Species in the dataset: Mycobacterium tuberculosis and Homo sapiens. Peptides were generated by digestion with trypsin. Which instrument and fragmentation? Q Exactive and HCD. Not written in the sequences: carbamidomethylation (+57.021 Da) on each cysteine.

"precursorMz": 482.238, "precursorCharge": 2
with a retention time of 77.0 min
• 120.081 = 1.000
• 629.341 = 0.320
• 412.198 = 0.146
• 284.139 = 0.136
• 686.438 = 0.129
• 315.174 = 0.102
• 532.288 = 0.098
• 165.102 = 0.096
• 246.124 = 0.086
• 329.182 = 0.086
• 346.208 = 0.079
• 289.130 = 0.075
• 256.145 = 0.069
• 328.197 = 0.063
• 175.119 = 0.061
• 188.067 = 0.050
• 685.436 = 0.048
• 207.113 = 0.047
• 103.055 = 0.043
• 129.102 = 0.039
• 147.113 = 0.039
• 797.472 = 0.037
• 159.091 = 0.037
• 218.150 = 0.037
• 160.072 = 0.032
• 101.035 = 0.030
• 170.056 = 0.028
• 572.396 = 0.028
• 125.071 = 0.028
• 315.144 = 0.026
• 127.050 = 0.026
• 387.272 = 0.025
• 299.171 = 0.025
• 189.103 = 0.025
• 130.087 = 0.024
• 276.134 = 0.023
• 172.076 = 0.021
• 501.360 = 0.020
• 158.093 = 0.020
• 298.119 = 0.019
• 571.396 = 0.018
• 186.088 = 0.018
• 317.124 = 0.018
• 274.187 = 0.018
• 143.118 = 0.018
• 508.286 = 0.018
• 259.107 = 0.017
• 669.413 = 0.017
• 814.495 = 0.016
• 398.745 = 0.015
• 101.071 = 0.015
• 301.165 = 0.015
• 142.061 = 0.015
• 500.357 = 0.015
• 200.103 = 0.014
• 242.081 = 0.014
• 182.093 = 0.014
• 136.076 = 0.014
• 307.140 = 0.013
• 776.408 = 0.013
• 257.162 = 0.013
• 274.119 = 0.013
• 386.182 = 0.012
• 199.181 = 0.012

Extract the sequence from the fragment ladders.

From precursor m/z 482.238 and charge 2+, the neutral mass comes to 962.461 Da.

y ladder, read from the C-terminal end, beginning with water plus a proton (19.018):
y1 147.113: +128.095 = K
y2 218.150: +71.037 = A
y3 346.208: +128.058 = Q
y4 532.288: +186.080 = W
y5 629.341: +97.053 = P
y6 776.408: +147.067 = F
Going from the last y ion to the whole peptide (MH+): 187.06 = a gap (residues unknown)

b fragments, read from the N-terminus, starting with one proton (1.007):
b1 101.035: +100.028 = G with the terminal +43.01
b2 188.067: +87.032 = S

This spectrum was matched to (carb)-GSFPWQAK, which has a computed mass of 962.461 Da.

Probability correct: 85%
Annotation: b1 = 101.035, Imm-Q = 101.071, Imm-F = 120.081, y1-H2O = 129.102, y1-NH3 = 130.087, y1 = 147.113, Imm-W = 159.091, a2 = 160.072, b2-H2O = 170.056, b2 = 188.067, internal QA = 200.103, y2 = 218.150, internal PW-CO = 256.145, internal PW = 284.139, a3 = 307.140, internal WQ = 315.144, y5++ = 315.174, b3-H2O = 317.124, y3-H2O = 328.197, y3-NH3 = 329.182, y3 = 346.208, internal WQA = 386.182, internal PWQ = 412.198, y4 = 532.288, y5 = 629.341, y6 = 776.408